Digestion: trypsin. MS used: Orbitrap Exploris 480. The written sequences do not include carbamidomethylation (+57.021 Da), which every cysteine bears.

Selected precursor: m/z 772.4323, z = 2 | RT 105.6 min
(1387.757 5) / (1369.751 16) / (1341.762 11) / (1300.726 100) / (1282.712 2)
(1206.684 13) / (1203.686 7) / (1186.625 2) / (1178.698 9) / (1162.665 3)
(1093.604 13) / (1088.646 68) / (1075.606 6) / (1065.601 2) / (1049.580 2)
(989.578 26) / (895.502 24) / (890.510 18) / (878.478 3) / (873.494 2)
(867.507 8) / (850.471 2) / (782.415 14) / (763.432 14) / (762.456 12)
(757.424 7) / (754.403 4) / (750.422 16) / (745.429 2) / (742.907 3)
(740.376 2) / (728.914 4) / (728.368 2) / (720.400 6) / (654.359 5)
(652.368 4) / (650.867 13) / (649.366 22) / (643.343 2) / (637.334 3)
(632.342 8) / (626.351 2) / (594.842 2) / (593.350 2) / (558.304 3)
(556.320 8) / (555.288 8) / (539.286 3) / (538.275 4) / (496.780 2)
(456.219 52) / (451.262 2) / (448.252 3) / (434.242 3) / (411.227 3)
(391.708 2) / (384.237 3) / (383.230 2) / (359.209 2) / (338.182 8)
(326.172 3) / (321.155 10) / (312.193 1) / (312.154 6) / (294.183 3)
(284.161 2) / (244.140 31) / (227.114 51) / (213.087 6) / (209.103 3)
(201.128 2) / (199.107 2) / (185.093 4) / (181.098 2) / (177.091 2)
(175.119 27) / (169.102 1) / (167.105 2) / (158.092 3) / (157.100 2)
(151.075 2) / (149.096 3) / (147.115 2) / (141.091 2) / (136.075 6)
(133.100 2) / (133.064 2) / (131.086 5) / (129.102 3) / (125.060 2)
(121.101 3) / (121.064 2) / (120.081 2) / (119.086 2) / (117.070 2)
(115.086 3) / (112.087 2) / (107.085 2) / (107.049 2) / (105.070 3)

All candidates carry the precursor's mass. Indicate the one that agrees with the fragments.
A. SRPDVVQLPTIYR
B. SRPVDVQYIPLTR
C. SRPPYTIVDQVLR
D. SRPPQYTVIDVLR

SRPDVVQLPTIYR, labeled A.

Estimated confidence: 99%
Annotated peaks: 112.09 [imm R-NH3], 136.08 [imm Y], 158.09 [y1-NH3], 175.12 [y1], 181.10 [internal PT-H2O], 185.09 [internal PD-CO], 199.11 [internal PT], 213.09 [internal PD], 227.11 [b2-NH3], 244.14 [b2], 294.18 [internal LPT-H2O], 312.15 [internal PDV], 312.19 [internal LPT], 321.16 [y2-NH3], 338.18 [y2], 391.71 [b7++], 411.23 [internal PDVV], 434.24 [y3-NH3], 448.25 [b8++], 451.26 [y3], 456.22 [b4], 496.78 [b9++], 539.29 [internal PDVVQ], 555.29 [b5], 594.84 [b11-H2O++], 632.34 [y5-NH3], 637.33 [b6-NH3], 649.37 [y5], 650.87 [y11++], 652.37 [internal PDVVQL], 654.36 [b6], 720.40 [y12-NH3++], 728.91 [y12++], 745.43 [y6-NH3], 762.46 [y6], 763.43 [prec-H2O++], 782.42 [b7], 867.51 [a8], 878.48 [b8-NH3], 890.51 [y7], 895.50 [b8], 989.58 [y8], 1065.60 [a10], 1088.65 [y9], 1093.60 [b10], 1203.69 [y10], 1206.68 [b11], 1282.71 [y11-H2O], 1300.73 [y11], 1369.75 [b12]